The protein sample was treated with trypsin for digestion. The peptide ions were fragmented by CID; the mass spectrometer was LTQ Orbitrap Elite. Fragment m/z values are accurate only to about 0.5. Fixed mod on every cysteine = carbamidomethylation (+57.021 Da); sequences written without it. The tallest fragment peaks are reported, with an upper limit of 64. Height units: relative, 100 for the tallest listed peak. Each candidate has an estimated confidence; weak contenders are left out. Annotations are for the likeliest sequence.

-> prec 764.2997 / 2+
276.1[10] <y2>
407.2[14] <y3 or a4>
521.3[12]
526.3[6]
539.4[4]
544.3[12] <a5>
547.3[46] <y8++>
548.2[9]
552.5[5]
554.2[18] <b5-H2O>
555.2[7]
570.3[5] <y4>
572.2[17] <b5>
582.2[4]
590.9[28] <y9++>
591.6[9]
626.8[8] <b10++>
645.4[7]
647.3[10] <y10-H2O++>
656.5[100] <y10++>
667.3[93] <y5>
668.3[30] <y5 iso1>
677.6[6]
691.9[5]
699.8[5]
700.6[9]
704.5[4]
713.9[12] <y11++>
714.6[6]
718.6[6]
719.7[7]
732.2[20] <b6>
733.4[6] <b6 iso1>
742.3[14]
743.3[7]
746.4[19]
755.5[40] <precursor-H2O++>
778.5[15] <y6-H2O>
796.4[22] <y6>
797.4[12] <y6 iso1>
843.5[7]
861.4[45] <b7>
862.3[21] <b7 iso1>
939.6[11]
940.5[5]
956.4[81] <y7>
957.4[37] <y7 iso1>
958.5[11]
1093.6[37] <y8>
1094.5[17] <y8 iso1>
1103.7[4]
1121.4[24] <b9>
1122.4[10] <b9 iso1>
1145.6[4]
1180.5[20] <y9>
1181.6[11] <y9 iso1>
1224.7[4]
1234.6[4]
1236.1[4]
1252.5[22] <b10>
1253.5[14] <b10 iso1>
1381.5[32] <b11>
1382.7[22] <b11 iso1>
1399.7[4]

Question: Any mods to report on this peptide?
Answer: No, none.

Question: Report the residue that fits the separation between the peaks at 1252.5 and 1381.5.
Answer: A gap of 129.0 fits glutamate (E), residue mass 129.0.

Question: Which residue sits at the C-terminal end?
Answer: Lysine [K].

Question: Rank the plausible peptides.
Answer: TDMSHCEPYMEK
Probability correct: 99%

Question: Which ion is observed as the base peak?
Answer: You are looking at y10++ at m/z 656.5, which corresponds to the last 10 residues (MSHCEPYMEK), charge 2+.

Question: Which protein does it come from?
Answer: Phosphoglycerol transferase MdoB-like AlkP superfamily enzyme (HNR31_000223, A0A7W0BWI9), residues 586 to 597.